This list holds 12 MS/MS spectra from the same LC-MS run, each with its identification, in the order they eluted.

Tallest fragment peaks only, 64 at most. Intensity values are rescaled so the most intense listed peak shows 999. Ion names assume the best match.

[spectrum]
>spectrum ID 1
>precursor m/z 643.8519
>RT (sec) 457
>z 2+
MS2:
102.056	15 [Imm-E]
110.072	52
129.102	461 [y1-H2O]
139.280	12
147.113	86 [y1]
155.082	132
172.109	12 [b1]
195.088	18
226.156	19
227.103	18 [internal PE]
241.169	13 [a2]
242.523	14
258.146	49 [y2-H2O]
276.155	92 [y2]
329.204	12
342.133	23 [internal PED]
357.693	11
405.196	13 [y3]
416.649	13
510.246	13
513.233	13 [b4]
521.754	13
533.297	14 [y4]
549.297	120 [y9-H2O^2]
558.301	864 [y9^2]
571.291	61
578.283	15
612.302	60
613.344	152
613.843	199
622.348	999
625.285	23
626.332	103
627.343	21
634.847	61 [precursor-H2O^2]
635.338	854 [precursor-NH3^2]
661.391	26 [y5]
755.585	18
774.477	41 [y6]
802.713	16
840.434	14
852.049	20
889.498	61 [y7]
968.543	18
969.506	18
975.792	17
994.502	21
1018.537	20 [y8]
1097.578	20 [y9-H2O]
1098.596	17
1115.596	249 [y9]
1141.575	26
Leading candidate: [Carbamyl]-KPEDIKKEEK 0.99

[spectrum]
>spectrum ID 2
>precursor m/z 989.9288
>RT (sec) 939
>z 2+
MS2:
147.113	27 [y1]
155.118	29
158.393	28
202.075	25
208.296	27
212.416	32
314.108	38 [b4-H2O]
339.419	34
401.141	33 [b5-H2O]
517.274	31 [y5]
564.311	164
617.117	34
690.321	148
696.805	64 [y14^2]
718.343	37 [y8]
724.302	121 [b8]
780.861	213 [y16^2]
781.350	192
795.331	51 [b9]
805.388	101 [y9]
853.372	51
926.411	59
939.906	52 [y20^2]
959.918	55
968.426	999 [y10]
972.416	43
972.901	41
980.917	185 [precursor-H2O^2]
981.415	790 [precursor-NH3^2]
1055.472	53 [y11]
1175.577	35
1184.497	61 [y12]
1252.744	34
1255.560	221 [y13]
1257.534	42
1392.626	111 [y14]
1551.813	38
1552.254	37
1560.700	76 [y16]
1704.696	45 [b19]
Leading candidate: [Carbamyl]-GSSGSPAHAESYSSGGGGQQK 0.99

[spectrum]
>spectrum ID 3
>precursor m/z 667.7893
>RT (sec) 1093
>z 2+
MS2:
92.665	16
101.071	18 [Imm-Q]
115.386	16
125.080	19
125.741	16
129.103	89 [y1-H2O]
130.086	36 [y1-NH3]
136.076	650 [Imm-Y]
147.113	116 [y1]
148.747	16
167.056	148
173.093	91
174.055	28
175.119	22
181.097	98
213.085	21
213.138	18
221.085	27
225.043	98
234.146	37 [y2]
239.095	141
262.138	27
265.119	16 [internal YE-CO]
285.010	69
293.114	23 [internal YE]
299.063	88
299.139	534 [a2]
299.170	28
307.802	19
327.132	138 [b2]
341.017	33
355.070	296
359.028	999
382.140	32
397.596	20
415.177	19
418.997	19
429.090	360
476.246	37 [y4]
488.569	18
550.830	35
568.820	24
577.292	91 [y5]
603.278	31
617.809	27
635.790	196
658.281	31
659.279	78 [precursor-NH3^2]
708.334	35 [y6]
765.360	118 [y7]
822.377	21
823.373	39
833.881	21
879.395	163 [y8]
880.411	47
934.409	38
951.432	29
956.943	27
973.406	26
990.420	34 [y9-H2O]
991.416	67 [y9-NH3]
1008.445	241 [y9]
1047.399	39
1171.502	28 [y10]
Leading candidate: YYENGMTNQSK 0.99

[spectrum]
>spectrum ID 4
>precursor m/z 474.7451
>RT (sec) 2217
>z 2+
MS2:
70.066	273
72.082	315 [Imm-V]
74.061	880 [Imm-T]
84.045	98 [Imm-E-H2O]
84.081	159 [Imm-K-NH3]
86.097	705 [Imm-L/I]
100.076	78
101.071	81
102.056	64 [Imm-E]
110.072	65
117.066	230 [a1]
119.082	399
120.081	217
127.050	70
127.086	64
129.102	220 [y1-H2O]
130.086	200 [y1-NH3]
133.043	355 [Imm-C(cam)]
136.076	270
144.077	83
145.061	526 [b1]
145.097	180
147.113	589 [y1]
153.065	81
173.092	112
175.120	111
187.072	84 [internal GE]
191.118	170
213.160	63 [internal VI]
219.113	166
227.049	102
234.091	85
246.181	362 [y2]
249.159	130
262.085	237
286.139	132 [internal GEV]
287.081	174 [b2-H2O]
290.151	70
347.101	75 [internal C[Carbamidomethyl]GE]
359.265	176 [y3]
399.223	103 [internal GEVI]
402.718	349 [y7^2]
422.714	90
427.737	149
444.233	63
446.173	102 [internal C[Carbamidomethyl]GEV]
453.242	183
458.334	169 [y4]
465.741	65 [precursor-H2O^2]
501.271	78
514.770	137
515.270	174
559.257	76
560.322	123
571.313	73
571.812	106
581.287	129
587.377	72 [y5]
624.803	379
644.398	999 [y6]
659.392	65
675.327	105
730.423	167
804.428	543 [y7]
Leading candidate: [Carbamyl]-TC[Carbamidomethyl]GEVIVK 0.99

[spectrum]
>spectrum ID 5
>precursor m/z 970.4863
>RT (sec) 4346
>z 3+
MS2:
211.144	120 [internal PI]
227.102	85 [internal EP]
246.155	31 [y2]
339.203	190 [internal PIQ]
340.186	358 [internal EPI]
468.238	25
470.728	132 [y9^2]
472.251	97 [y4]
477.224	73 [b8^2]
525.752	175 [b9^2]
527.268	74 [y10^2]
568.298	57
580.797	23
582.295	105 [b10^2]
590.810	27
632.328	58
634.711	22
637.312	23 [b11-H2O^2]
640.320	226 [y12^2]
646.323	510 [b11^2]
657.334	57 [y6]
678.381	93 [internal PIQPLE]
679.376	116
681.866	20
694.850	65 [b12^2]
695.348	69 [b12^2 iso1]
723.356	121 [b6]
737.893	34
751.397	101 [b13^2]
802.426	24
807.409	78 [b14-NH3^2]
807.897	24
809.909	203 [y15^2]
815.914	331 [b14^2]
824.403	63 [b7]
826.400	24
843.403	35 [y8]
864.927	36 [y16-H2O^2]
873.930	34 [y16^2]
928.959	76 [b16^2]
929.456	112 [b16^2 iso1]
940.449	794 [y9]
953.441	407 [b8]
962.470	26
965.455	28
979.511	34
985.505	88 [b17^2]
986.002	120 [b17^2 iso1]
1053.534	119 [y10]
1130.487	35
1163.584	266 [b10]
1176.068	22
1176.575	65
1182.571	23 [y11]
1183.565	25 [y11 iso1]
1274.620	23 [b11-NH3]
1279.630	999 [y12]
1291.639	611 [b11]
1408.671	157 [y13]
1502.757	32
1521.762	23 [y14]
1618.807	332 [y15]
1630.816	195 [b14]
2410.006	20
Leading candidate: [Carbamyl]-ERGHTVTEPIQPLEPELPGEGQPEAR 0.99

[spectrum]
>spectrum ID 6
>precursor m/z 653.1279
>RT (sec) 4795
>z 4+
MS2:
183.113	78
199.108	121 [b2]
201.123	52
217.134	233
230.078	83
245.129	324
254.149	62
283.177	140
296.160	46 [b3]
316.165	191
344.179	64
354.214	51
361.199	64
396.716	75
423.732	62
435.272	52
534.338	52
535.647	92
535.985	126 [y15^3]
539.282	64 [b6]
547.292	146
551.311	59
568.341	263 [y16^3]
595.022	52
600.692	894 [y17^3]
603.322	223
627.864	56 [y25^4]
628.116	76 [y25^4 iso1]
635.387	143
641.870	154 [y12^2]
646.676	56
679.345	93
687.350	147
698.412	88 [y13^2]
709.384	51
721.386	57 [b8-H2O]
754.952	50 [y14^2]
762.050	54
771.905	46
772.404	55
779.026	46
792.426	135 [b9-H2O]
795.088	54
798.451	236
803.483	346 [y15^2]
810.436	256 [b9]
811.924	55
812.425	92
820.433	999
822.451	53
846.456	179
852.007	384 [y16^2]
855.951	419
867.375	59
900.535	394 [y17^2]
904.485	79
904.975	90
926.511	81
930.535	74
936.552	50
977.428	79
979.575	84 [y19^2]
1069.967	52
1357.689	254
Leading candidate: TPPTAALSAPPPLISTLGGRPVSPRR 0.90

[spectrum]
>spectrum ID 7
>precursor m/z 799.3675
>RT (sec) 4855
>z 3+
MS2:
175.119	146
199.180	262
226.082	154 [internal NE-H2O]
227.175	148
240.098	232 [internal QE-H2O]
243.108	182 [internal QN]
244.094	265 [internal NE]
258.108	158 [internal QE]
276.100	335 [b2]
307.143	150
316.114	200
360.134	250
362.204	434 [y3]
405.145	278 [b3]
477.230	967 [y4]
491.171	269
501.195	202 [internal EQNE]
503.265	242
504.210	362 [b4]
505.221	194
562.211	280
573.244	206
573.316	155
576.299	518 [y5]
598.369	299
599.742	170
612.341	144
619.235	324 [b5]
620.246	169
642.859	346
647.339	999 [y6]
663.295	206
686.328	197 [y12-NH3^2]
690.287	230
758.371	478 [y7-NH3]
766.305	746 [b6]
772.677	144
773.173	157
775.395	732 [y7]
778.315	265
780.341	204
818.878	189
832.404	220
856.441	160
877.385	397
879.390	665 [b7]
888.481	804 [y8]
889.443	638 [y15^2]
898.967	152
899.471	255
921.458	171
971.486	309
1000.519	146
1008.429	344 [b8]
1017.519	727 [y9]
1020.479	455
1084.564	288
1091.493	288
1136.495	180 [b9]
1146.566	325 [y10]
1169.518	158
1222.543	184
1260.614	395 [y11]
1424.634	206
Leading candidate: M[Oxidation]QEVDFLEQNEELQAVDSQK 0.99

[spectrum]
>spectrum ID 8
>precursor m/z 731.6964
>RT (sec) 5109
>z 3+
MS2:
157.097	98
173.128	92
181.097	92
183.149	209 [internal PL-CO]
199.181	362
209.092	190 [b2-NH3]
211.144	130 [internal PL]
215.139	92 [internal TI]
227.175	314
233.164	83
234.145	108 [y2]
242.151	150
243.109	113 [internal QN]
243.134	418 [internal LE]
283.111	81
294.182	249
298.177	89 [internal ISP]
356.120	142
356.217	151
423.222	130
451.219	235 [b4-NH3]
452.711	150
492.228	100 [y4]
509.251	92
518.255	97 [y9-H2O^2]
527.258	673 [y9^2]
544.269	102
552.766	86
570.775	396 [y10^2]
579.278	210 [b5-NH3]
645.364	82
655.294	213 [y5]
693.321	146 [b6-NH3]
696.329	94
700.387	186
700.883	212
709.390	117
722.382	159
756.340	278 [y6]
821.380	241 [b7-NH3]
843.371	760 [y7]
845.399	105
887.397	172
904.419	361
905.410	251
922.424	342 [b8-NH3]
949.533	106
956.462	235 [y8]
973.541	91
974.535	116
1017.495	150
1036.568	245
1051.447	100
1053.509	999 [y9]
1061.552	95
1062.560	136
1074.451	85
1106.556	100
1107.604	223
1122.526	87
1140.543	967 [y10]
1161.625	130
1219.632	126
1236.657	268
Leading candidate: QPLEQNQTISPLSTYEESK picked at isotope +1 0.90

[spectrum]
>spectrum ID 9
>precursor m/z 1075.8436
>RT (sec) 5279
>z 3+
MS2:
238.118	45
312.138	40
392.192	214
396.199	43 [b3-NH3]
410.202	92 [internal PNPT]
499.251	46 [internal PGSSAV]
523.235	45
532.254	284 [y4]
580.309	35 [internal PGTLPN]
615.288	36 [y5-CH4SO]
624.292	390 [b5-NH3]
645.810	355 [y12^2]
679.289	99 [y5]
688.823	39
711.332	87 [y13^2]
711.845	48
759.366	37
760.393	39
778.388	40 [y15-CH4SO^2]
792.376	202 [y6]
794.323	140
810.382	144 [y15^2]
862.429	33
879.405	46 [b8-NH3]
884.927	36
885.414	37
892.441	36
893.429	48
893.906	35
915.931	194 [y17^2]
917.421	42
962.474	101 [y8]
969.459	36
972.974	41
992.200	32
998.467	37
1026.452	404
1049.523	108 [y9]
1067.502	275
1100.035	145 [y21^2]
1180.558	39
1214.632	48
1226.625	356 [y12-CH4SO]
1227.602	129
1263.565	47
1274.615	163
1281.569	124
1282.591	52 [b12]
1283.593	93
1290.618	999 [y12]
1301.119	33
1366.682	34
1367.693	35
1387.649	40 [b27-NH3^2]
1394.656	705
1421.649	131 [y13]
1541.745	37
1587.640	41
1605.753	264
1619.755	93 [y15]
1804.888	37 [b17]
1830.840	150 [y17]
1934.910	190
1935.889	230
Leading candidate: QRQPMPASMPGTLPNPTMPGSSAVLM[Oxidation]PMER 0.90

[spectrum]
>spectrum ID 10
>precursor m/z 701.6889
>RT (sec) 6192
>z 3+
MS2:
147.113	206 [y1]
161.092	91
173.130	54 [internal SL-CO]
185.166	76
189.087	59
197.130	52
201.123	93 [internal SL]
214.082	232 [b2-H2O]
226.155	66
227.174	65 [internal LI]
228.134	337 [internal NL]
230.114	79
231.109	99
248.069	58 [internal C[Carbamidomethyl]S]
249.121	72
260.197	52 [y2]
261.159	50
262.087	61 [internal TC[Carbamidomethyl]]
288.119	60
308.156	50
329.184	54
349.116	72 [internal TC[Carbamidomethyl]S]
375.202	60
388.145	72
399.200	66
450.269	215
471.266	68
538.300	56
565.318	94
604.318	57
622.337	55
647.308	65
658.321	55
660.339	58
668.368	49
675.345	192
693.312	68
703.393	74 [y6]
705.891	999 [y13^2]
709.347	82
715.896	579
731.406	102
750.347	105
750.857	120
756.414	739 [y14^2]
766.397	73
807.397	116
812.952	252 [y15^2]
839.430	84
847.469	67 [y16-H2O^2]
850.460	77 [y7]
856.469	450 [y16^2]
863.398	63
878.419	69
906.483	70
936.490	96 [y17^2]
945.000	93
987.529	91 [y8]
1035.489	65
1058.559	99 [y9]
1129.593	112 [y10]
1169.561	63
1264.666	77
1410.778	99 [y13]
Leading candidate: [Carbamyl]-STC[Carbamidomethyl]SLTPALAAHFSENLIK 0.99

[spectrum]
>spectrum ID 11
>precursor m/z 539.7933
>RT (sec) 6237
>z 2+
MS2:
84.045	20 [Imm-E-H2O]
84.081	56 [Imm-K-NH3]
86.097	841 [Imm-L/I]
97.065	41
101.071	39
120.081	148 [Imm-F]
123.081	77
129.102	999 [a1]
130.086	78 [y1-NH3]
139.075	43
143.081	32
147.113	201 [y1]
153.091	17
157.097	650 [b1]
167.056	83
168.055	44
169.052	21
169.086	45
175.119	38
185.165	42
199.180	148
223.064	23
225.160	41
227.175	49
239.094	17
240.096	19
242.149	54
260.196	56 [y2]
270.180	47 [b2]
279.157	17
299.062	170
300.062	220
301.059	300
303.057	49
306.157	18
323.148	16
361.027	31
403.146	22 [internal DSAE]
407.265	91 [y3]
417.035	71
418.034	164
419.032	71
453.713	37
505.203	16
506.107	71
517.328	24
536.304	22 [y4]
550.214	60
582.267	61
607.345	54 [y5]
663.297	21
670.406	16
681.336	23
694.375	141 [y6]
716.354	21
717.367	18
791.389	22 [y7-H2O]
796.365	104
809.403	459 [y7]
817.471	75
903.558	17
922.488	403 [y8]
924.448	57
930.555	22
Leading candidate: [Carbamyl]-ILDSAEFIK 0.99

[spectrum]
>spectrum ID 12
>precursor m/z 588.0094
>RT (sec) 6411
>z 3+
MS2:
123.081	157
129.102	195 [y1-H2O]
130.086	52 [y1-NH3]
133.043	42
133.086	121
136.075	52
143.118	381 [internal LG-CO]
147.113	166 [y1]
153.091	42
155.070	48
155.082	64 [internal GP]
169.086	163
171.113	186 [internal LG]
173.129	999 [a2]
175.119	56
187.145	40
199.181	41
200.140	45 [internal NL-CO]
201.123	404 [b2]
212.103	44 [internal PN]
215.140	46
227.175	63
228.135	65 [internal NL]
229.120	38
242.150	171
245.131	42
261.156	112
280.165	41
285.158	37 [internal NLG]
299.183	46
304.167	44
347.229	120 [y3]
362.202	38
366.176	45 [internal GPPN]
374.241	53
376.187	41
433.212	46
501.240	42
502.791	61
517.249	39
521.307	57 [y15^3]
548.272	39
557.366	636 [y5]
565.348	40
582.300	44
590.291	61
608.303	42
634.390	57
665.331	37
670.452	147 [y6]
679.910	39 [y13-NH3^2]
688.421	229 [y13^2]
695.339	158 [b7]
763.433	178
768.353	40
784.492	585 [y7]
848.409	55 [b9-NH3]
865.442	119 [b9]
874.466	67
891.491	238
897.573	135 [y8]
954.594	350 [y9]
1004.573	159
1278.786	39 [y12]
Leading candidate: SIEGPPNLGINLPLSIK 0.99

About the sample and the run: Material from Homo sapiens was analysed. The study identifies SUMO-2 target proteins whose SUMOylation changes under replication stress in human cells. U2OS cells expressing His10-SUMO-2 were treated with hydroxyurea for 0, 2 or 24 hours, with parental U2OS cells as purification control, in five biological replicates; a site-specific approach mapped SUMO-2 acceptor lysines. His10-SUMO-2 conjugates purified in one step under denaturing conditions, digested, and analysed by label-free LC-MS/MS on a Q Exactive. Experimental condition: strain: U2OS; treatment: hydroxyurea; time: 2 h; extract: His10-SUMO-2 conjugate purification (denaturing). The digestion used trypsin. Which fragmentation method? HCD.